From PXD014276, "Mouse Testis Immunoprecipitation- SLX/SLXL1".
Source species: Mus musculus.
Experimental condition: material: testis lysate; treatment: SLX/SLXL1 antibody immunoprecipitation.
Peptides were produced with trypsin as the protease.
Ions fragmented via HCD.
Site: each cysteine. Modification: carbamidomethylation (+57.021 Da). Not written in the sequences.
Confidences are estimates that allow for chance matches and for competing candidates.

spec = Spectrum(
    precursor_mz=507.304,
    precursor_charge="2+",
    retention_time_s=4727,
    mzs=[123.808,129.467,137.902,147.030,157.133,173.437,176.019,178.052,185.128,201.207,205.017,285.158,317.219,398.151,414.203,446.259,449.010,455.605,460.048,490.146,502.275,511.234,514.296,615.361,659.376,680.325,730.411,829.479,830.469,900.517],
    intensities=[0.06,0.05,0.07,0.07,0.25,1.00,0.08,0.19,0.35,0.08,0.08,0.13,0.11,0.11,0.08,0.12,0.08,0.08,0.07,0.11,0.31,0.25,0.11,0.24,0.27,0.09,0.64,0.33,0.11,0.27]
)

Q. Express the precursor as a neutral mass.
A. Taking the proton mass 1.00728 off the m/z and then multiplying by 2 gives 1012.593 Da.

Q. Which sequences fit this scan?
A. LAVANVELGK 0.99

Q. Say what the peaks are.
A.
317.219 y3
446.259 y4
659.376 y6
730.411 y7
829.479 y8
900.517 y9
185.128 b2
157.133 a2
285.158 int. VAN

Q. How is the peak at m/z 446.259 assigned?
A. m/z 446.259 is due to y4, that is, the last 4 residues (ELGK), charge 1+.

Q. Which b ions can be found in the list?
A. b2.

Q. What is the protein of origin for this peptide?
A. Dynein axonemal heavy chain 8 (Dnah8, Q91XQ0), residues 3542 to 3551.

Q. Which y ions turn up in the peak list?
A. y3, y4, y6, y7, y8 and y9.